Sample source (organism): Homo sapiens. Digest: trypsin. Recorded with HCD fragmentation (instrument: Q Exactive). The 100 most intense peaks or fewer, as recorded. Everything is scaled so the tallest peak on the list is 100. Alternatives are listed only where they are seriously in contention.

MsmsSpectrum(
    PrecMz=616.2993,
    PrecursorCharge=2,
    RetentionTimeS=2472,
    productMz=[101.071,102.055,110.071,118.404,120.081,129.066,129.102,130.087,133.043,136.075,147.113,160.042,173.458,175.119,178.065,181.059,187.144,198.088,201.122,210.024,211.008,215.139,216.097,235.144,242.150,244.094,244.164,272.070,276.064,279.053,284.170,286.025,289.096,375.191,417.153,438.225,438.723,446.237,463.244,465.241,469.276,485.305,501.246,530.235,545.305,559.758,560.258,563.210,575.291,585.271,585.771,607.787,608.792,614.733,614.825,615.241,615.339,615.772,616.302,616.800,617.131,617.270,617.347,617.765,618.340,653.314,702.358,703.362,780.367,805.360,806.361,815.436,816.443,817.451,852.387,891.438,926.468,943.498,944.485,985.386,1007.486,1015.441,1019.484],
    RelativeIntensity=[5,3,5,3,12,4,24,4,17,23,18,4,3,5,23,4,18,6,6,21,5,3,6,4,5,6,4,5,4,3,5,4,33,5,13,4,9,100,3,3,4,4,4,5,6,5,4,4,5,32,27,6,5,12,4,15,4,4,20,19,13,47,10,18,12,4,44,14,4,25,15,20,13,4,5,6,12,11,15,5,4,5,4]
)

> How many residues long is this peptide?
A total of 11 residues.

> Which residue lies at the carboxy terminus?
Residue: lysine (K).

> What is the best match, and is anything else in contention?
1) C[+57.0215]QQLGC[+57.0215]GPALK	99%

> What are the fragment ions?
101.071 = Imm-Q; 129.102 = y(1)-H2O+; 130.087 = y(1)-NH3+; 133.043 = a(1)+; 147.113 = y(1)+; 272.070 = b(2)-NH3+; 289.096 = b(2)+; 417.153 = b(3)+; 485.305 = y(5)+; 530.235 = b(4)+; 607.787 = parent-NH3++; 702.358 = y(7)+; 703.362 = y(7)+ iso1; 815.436 = y(8)+; 816.443 = y(8)+ iso1; 817.451 = y(8)+ iso2; 926.468 = y(9)-NH3+; 943.498 = y(9)+

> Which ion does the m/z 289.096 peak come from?
The peak at m/z 289.096 is b(2)+: the first 2 residues (CQ), charge 1+.

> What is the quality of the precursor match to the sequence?
The calculated m/z comes out at 616.2997, for an error of -0.7 ppm.

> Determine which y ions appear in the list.
y1, y5, y7, y8 and y9.